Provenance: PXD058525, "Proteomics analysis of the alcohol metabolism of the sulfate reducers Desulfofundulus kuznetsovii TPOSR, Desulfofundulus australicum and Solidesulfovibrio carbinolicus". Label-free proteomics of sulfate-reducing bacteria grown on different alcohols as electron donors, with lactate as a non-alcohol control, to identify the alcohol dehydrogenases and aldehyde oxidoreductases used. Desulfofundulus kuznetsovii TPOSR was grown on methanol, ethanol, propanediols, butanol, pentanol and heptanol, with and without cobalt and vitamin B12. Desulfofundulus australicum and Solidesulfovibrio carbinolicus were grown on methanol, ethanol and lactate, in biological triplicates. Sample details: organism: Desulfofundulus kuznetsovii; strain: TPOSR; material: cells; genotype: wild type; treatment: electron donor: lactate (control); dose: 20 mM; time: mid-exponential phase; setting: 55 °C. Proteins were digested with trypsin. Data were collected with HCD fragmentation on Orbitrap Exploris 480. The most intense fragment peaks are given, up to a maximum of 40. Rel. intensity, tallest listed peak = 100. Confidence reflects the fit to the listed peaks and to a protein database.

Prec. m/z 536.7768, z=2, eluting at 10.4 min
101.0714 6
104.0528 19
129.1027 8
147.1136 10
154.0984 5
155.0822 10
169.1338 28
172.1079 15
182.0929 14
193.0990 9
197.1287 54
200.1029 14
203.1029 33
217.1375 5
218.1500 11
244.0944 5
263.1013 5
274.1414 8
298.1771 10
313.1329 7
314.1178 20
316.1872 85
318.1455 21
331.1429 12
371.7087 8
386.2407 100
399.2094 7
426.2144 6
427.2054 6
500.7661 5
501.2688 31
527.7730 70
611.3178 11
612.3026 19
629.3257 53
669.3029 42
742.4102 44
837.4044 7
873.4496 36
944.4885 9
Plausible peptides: {"QAMLQDPAAK": "99%"}
Calculated monoisotopic mass: 1071.5383 Da
Precursor error: +0.7 ppm
Protein match: Cell fate regulator YlbF, YheA/YmcA/DUF963 family (Controls sporulation, competence, biofilm development) (SAMN02745219_00453, A0A1M6BMU0)
Position in protein: 28-37
Precursor neutral mass: 1071.539 Da
Specificity: one end was not made by the enzyme
Order taken from the database: P7-A8
Fragment assignments: a1 = 101.0714, immonium M = 104.0528, y1-H2O = 129.1027, y1 = 147.1136, a2 = 172.1079, b2-H2O = 182.0929, b2 = 200.1029, y2 = 218.1500, internal QD = 244.0944, b3-H2O = 313.1329, b3-NH3 = 314.1178, b3 = 331.1429, y7++ = 371.7087, y4 = 386.2407, b4-H2O = 426.2144, b4-NH3 = 427.2054, y5 = 501.2688, precursor-H2O++ = 527.7730, y6-H2O = 611.3178, y6-NH3 = 612.3026, y6 = 629.3257, b6-H2O = 669.3029, y7 = 742.4102, y8 = 873.4496, y9 = 944.4885